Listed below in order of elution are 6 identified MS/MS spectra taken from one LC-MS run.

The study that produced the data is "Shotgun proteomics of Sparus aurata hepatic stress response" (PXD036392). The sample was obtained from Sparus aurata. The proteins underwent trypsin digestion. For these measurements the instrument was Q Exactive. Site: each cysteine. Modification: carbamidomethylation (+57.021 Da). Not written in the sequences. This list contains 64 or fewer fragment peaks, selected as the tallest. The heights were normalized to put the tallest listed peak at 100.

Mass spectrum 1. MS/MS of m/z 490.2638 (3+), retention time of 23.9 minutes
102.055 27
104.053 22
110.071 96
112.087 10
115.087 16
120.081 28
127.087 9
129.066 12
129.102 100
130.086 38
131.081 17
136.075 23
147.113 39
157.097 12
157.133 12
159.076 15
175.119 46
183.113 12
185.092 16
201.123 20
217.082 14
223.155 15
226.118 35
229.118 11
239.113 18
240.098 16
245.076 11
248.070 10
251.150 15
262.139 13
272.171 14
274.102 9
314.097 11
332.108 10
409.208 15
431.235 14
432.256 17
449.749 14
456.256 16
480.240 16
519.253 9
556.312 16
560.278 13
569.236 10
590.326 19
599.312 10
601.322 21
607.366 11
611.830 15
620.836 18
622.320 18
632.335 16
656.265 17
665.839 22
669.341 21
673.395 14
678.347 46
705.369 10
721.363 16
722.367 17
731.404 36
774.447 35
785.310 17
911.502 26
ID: IDESIHTQLREK 0.99
What each peak is: 102.055 is E immonium, 110.071 is H immonium, 112.087 is R-17 immonium, 129.102 is y1-18, 130.086 is y1-17, 147.113 is y1, 201.123 is a2, 229.118 is b2, 314.097 is internal DES-18, 332.108 is internal DES, 432.256 is y3, 456.256 is y7(2+), 556.312 is y9(2+), 611.830 is y10-18(2+), 620.836 is y10(2+), 669.341 is y11-18(2+), 673.395 is y5, 678.347 is y11(2+), 774.447 is y6, 911.502 is y7

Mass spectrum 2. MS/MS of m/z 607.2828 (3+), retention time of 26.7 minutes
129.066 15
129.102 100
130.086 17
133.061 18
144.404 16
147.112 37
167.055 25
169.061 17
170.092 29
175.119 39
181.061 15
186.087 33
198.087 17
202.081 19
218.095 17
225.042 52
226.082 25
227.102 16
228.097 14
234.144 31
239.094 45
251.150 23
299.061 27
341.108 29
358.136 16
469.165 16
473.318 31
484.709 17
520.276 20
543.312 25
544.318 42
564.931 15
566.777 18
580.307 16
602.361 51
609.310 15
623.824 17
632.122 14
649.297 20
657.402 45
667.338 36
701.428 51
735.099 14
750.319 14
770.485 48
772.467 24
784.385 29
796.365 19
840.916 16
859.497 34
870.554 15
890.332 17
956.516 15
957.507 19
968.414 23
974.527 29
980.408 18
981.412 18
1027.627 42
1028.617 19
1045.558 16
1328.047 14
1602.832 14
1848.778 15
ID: ENDQSSNADSAVEAVKR 0.99
What each peak is: 175.119 is y1, 226.082 is b2-18, 341.108 is b3-18, 358.136 is internal NDQ, 469.165 is b4-18, 473.318 is y4, 580.307 is y11(2+), 602.361 is y5, 623.824 is y12(2+), 667.338 is y13(2+), 701.428 is y6, 772.467 is y7, 859.497 is y8, 956.516 is y9-18, 957.507 is y9-17, 974.527 is y9, 1045.558 is y10

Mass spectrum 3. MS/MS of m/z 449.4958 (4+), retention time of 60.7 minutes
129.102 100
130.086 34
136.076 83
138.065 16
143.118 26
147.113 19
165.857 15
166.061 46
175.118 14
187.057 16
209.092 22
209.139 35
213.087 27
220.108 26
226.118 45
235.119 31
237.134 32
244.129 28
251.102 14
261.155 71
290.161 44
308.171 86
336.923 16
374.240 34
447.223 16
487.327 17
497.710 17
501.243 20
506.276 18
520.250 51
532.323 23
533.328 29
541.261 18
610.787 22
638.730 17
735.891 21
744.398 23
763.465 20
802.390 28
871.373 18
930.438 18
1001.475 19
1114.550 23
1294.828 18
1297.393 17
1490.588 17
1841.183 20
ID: AVHPDYGNRVQALLNK 0.90
What each peak is: 129.102 is y1-18, 130.086 is y1-17, 136.076 is Y immonium, 143.118 is a2, 147.113 is y1, 209.139 is internal VH-28, 213.087 is internal PD, 235.119 is internal HP, 237.134 is internal VH, 244.129 is y2-17, 261.155 is y2, 290.161 is b3-18, 308.171 is b3, 374.240 is y3, 487.327 is y4, 520.250 is b5, 610.787 is b11-17(2+), 735.891 is y13-17(2+), 744.398 is y13(2+)

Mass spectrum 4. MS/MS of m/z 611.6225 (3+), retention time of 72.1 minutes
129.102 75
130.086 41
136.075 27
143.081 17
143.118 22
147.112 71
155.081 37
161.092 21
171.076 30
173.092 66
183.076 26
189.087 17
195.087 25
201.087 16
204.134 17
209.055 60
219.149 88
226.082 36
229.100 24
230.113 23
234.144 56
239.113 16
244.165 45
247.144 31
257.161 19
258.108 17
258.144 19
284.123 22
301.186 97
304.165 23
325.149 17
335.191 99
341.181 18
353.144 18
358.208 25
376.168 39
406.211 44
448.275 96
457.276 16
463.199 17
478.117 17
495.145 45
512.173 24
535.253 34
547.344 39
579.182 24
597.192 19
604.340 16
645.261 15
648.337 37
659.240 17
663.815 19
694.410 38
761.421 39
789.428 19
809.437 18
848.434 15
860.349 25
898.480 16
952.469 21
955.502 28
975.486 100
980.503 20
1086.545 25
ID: EATSTQEMGHLLEMQK 0.99
What each peak is: 129.102 is y1-18, 130.086 is y1-17, 147.112 is y1, 173.092 is a2, 183.076 is b2-18, 201.087 is b2, 257.161 is y2-18, 258.144 is y2-17, 284.123 is b3-18, 406.211 is y3, 535.253 is y4, 648.337 is y5, 663.815 is y11-17(2+), 761.421 is y6, 860.349 is b8-18, 898.480 is y7, 955.502 is y8, 1086.545 is y9
Probable co-eluting peptide: VFGANEFVNPK [z=2] - 244.165 is y2, 247.144 is b2, 304.165 is b3, 358.208 is y3, 457.276 is y4, 604.340 is y5, 975.486 is y9

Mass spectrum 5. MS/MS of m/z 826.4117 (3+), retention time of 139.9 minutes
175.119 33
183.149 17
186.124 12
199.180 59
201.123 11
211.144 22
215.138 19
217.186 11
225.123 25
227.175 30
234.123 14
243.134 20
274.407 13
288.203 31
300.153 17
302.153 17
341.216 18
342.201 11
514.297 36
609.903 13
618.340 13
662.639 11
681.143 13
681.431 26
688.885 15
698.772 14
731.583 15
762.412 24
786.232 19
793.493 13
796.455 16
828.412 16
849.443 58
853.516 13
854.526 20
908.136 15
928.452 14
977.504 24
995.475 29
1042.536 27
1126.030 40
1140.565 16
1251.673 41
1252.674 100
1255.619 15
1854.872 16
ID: LLNFMTARDQFYQSFTPEIR 0.99
What each peak is: 175.119 is y1, 199.180 is a2, 227.175 is b2, 288.203 is y2, 341.216 is b3, 514.297 is y4, 762.412 is y6, 849.443 is y7, 977.504 is y8, 995.475 is y16(2+), 1126.030 is y18(2+), 1140.565 is y9

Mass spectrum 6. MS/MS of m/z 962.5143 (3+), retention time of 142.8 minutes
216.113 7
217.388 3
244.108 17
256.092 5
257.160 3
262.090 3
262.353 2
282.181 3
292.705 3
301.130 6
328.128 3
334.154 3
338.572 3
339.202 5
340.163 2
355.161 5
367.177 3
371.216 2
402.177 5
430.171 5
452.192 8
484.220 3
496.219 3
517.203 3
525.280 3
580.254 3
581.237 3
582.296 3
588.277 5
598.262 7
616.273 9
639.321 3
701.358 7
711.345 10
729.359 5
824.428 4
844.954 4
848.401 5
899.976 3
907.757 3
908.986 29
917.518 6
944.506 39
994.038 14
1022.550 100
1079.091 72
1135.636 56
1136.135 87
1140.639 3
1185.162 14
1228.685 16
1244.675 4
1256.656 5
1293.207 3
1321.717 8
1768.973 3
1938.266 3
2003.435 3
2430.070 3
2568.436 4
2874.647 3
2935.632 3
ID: GWGESVIIGVAGAGQEISTRPFQLVTGR 0.90
What each peak is: 216.113 is a2, 244.108 is b2, 301.130 is b3, 402.177 is a4, 430.171 is b4, 517.203 is b5, 588.277 is a6, 598.262 is b6-18, 616.273 is b6, 701.358 is a7, 711.345 is b7-18, 729.359 is b7, 824.428 is b8-18, 844.954 is y15(2+), 899.976 is y17-18(2+), 908.986 is y17(2+), 917.518 is y8, 944.506 is y18(2+), 994.038 is y19(2+), 1022.550 is y20(2+), 1079.091 is y21(2+), 1135.636 is y22(2+), 1136.135 is y22(2+) M+1, 1185.162 is y23(2+), 1228.685 is y24(2+), 1244.675 is y11-17, 1293.207 is y25(2+), 1321.717 is y26(2+)